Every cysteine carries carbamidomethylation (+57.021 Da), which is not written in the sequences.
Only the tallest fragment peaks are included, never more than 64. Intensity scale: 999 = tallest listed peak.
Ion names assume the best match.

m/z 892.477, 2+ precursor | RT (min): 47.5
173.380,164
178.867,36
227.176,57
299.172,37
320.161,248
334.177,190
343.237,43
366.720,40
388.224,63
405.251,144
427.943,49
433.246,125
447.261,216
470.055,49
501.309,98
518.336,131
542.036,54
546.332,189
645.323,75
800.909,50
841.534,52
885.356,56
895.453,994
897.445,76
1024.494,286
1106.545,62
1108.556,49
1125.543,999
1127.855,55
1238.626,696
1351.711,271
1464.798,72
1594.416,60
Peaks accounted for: 227.176 -> internal-LL, 320.161 -> b3, 334.177 -> internal-GYL, 405.251 -> a4, 433.246 -> b4, 447.261 -> internal-GYLL, 518.336 -> a5, 546.332 -> b5, 895.453 -> y7, 1024.494 -> y8, 1125.543 -> y9, 1238.626 -> y10, 1351.711 -> y11, 1464.798 -> y12
Interpretation: VGYLLITQ(deam)PFPTMFR
Confidence: highly likely, 90%
Could also be: nothing close
PTMs: deamidation on Q8
Explained intensity: 80%
Bond coverage: 6 of 14
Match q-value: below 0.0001
Species: Ferrimicrobium acidiphilum

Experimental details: The sample derives from Ferrimicrobium acidiphilum DSM 19497. Recorded for this sample: strain: DSM 19497; material: cells. The proteins had been digested by trypsin. The spectra come from Orbitrap Fusion, and fragmentation was by HCD.